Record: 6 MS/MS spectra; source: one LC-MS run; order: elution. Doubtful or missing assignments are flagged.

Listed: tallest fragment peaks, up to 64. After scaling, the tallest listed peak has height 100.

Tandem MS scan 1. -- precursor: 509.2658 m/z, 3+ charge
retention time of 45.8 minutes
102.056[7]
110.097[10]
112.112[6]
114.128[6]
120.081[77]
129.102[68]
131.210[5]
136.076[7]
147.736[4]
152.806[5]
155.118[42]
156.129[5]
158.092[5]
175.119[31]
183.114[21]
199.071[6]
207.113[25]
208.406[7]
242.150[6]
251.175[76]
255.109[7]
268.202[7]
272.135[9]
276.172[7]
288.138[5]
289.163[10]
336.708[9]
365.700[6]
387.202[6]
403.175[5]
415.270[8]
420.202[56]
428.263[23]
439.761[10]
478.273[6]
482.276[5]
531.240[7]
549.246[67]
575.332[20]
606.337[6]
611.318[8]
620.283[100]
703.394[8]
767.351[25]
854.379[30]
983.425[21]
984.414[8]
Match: (+26)-IKFKESFAEMNR (85%)
Taxon: Homo sapiens
Fragment annotation:
102.056[7] Imm-E
110.097[10] ?
112.112[6] a1
114.128[6] ?
120.081[77] Imm-F
129.102[68] ?
131.210[5] ?
136.076[7] ?
147.736[4] ?
152.806[5] ?
155.118[42] ?
156.129[5] ?
158.092[5] y1-NH3
175.119[31] y1
183.114[21] ?
199.071[6] ?
207.113[25] ?
208.406[7] ?
242.150[6] ?
251.175[76] b2-NH3
255.109[7] ?
268.202[7] b2
272.135[9] y2-NH3
276.172[7] KF internal
288.138[5] ?
289.163[10] y2
336.708[9] b5++
365.700[6] ?
387.202[6] ?
403.175[5] y3-NH3
415.270[8] b3
420.202[56] y3
428.263[23] ?
439.761[10] ?
478.273[6] ?
482.276[5] ?
531.240[7] y4-H2O
549.246[67] y4
575.332[20] ?
606.337[6] ?
611.318[8] ?
620.283[100] y5
703.394[8] ?
767.351[25] y6
854.379[30] y7
983.425[21] y8
984.414[8] ?

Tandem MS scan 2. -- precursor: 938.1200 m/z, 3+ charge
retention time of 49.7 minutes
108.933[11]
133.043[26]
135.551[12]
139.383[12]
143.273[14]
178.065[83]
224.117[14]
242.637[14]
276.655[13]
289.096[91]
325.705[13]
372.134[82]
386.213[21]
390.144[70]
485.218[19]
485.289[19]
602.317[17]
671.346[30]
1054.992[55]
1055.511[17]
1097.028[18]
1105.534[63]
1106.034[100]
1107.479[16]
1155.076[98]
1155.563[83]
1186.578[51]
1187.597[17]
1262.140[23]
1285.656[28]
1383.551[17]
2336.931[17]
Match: C(cam)QTIVTWEEEHLVC(cam)VQKGEVPNR with an M+1 precursor (50%) or C(cam)QTIVTWEEEHLVC(cam)VQ(deam)KGEVPNR (35%)
The extra dalton could be deamidation or an isotope peak.
Taxon: Homo sapiens
Fragment annotation (top candidate):
108.933[11] ?
133.043[26] a1
135.551[12] ?
139.383[12] ?
143.273[14] ?
178.065[83] ?
224.117[14] ?
242.637[14] ?
276.655[13] ?
289.096[91] b2
325.705[13] ?
372.134[82] b3-H2O
386.213[21] y3
390.144[70] b3
485.218[19] b4-H2O
485.289[19] y4
602.317[17] ?
671.346[30] y6
1054.992[55] y17++
1055.511[17] ?
1097.028[18] y18-NH3++
1105.534[63] y18++
1106.034[100] y18++ 13C
1107.479[16] ?
1155.076[98] y19++
1155.563[83] ?
1186.578[51] y10
1187.597[17] ?
1262.140[23] y21++
1285.656[28] y11
1383.551[17] ?
2336.931[17] ?

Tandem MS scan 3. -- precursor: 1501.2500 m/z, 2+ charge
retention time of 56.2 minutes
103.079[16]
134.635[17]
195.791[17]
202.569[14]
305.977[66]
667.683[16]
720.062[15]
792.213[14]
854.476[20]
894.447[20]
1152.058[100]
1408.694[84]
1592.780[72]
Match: VQLLEDRAPGAEEPPAPTAVQC(cam)FVYSR with an M+1 precursor (60%)
Fragment annotation:
103.079[16] ?
134.635[17] ?
195.791[17] ?
202.569[14] ?
305.977[66] ?
667.683[16] ?
720.062[15] ?
792.213[14] ?
854.476[20] b7
894.447[20] ?
1152.058[100] y21++
1408.694[84] b13
1592.780[72] y14

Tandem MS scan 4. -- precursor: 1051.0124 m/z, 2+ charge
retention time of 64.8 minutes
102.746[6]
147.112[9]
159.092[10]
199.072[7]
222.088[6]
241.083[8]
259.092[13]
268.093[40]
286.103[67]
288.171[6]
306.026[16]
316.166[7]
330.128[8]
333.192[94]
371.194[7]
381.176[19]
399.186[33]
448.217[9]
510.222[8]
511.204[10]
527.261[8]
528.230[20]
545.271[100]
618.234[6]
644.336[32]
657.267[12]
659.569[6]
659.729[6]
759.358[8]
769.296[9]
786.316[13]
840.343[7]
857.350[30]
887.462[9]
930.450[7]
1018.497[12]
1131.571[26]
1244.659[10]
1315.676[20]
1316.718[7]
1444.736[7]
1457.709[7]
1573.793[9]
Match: (ac)-ENLEEEAIIMKDVPDWK (90%)
Taxon: Homo sapiens
Fragment annotation:
102.746[6] ?
147.112[9] y1
159.092[10] Imm-W
199.072[7] ?
222.088[6] ?
241.083[8] EE-H2O internal
259.092[13] EE internal
268.093[40] b2-H2O
286.103[67] b2
288.171[6] ?
306.026[16] ?
316.166[7] y2-NH3
330.128[8] EEA internal
333.192[94] y2
371.194[7] a3
381.176[19] b3-H2O
399.186[33] b3
448.217[9] y3
510.222[8] b4-H2O
511.204[10] b4-NH3
527.261[8] y4-H2O
528.230[20] b4
545.271[100] y4
618.234[6] ?
644.336[32] y5
657.267[12] b5
659.569[6] ?
659.729[6] ?
759.358[8] y6
769.296[9] b6-NH3
786.316[13] b6
840.343[7] ?
857.350[30] b7
887.462[9] y7
930.450[7] ?
1018.497[12] y8
1131.571[26] y9
1244.659[10] y10
1315.676[20] ?
1316.718[7] ?
1444.736[7] y12
1457.709[7] ?
1573.793[9] y13

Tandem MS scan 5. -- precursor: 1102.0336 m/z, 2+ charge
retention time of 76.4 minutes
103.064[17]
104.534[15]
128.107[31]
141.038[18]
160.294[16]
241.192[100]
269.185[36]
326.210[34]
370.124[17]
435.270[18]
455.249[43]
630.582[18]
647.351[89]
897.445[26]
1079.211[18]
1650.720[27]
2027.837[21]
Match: (ac)-LIGEVSSGSGETFSYPDFLR (40%)
Fragment annotation:
103.064[17] ?
104.534[15] ?
128.107[31] a1
141.038[18] ?
160.294[16] ?
241.192[100] a2
269.185[36] b2
326.210[34] b3
370.124[17] ?
435.270[18] y3
455.249[43] b4
630.582[18] ?
647.351[89] y5
897.445[26] y7
1079.211[18] ?
1650.720[27] ?
2027.837[21] ?

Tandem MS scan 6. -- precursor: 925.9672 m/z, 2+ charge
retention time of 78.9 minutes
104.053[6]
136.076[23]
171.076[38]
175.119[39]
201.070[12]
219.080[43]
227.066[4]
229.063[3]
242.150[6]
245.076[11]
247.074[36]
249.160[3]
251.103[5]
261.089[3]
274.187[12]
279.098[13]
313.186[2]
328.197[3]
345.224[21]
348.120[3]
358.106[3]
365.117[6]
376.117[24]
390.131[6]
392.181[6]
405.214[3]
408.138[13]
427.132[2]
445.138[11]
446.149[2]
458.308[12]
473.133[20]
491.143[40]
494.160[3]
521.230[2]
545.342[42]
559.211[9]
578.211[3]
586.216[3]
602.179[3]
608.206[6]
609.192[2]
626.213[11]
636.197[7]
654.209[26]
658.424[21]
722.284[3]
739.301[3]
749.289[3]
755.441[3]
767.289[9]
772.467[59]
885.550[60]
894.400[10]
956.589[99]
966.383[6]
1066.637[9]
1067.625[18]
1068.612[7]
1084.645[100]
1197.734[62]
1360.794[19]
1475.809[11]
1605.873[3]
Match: N(deam)MEDYLQALNISLAVR (99%)
Taxon: Homo sapiens
Fragment annotation:
104.053[6] Imm-M
136.076[23] Imm-Y
171.076[38] ?
175.119[39] y1
201.070[12] ?
219.080[43] a2
227.066[4] ED-H2O internal
229.063[3] b2-H2O
242.150[6] LQ internal
245.076[11] ED internal
247.074[36] b2
249.160[3] ?
251.103[5] DY-CO internal
261.089[3] ME internal
274.187[12] y2
279.098[13] DY internal
313.186[2] LQA internal
328.197[3] y3-NH3
345.224[21] y3
348.120[3] a3
358.106[3] b3-H2O
365.117[6] ?
376.117[24] b3
390.131[6] EDY-H2O internal
392.181[6] DYL internal
405.214[3] YLQ internal
408.138[13] EDY internal
427.132[2] ?
445.138[11] ?
446.149[2] ?
458.308[12] y4
473.133[20] b4-H2O
491.143[40] b4
494.160[3] ?
521.230[2] ?
545.342[42] y5
559.211[9] ?
578.211[3] ?
586.216[3] ?
602.179[3] ?
608.206[6] ?
609.192[2] ?
626.213[11] a5
636.197[7] b5-H2O
654.209[26] b5
658.424[21] y6
722.284[3] ?
739.301[3] a6
749.289[3] ?
755.441[3] y7-NH3
767.289[9] b6
772.467[59] y7
885.550[60] y8
894.400[10] ?
956.589[99] y9
966.383[6] b8
1066.637[9] y10-H2O
1067.625[18] y10-NH3
1068.612[7] ?
1084.645[100] y10
1197.734[62] y11
1360.794[19] y12
1475.809[11] y13
1605.873[3] ?

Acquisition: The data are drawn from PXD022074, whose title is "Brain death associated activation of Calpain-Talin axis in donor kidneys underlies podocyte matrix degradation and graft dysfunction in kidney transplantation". Source organism: Homo sapiens. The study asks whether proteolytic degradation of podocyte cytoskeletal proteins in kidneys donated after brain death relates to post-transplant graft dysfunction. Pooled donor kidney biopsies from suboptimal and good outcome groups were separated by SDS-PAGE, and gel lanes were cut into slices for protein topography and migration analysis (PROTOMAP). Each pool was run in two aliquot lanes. Digestion of the proteins employed trypsin. For these measurements the instrument was Q Exactive HF.